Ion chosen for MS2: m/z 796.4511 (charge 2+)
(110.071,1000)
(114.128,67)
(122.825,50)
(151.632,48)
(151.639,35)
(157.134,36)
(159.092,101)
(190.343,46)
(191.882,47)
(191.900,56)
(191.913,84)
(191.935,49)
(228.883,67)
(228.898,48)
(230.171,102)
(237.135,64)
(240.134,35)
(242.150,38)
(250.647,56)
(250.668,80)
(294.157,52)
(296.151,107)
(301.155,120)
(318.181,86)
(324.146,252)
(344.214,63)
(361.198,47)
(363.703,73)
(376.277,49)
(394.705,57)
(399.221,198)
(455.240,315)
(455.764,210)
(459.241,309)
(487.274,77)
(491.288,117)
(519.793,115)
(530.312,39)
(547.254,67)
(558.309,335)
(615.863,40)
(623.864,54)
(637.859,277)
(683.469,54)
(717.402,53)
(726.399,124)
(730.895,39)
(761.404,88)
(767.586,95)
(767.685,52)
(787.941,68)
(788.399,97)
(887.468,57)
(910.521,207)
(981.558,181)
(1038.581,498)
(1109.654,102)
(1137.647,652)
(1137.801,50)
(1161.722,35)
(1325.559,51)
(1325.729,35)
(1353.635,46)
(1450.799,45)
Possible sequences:
* [+229.1629]-NDVPAAIAGVHWL 90%
Modifications: a TMT 6/10/11-plex tag on the N-terminus | Molecular formula: C71[13C]4H115N18[15N]O19 | Calculated monoisotopic mass: 1590.8721 Da | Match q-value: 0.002 | Neutral mass: 1590.888 Da | Peptide ends: one end was not made by the enzyme | Order not fixed by the main ion series: P4-A5, A6-I7
Labelled peaks:
110.071	imm H
159.092	imm W
230.171	intact tag
237.135	int(VH)
240.134	int(PAA)
242.150	int(IAG)
294.157	int(GVH)
296.151	int(HW-CO)
318.181	y(2)
324.146	int(HW)
344.214	b(1)
455.240	y(3)
459.241	b(2)
530.312	a(3)
558.309	b(3)
637.859	b(11)²⁺
726.399	b(5)
730.895	b(12)²⁺
910.521	b(7)
981.558	b(8)
1038.581	b(9)
1109.654	a(10)
1137.647	b(10)

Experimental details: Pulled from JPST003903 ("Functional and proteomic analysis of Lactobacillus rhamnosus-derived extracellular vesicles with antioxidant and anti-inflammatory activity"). Source organism: Lacticaseibacillus rhamnosus. Sample details: strain: BS-Pro-8 (KCTC 15876BP); material: bacterial vesicles (extracellular vesicles and cell-derived vesicles, pooled); method: TMT 6-plex, nano-LC C18, Orbitrap Exploris 480; tmt channels: extracellular vesicles and cell-derived vesicles. Peptides were generated by digestion with trypsin. Ion dissociation was performed by HCD.